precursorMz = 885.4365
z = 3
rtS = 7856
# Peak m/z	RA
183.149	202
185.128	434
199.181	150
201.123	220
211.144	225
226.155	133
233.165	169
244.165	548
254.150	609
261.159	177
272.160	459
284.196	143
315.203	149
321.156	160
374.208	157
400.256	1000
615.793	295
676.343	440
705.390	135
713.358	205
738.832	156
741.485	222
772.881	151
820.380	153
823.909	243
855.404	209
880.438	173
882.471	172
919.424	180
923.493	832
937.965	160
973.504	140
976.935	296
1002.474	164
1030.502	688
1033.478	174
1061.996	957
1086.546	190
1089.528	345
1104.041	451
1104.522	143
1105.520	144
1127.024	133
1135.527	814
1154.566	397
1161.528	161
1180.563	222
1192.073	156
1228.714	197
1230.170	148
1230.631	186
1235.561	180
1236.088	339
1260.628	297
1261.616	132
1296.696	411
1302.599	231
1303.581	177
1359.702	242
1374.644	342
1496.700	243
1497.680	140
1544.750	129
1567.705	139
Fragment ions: 244.17 (y2+ +PK), 315.20 (y3+ +A), 1302.60 (y11+), 1496.70 (y13+ +GH), 1567.71 (y14+ +A), 855.40 (y16++ +AA), 919.42 (y17++ +Q), 976.94 (y18++ +D), 1033.48 (y19++ +L), 1062.00 (y20++ +G), 1135.53 (y21++ +F), 1192.07 (y22++ +L), 185.13 (b2+ +LA), 272.16 (b3+ +S), 226.16 (y2-H2O+), 1127.02 (y21-NH3++), 254.15 (b3-H2O+), 1161.53 (b22-H2O++)
First choice: LASLFGLDQAAAGHGN(+0.98)EFFQYTAPK
Est. probability: 0.55
Other possibilities: LASLFGLDQAAAGHGNEFFQ(+0.98)YTAPK (confidence 0.45)
Same sequence; the site is what is uncertain.
Protein: FK506-binding protein 15 (FKBP15, Q5T1M5); Position in protein: 21-45; Organism: Homo sapiens

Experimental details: Origin (species): Homo sapiens. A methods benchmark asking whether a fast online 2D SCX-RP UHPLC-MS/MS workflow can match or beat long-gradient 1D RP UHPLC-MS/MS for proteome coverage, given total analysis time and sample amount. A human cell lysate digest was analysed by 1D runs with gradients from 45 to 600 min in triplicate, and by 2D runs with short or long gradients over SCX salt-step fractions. For digestion, trypsin was used. MS/MS fragmentation: HCD.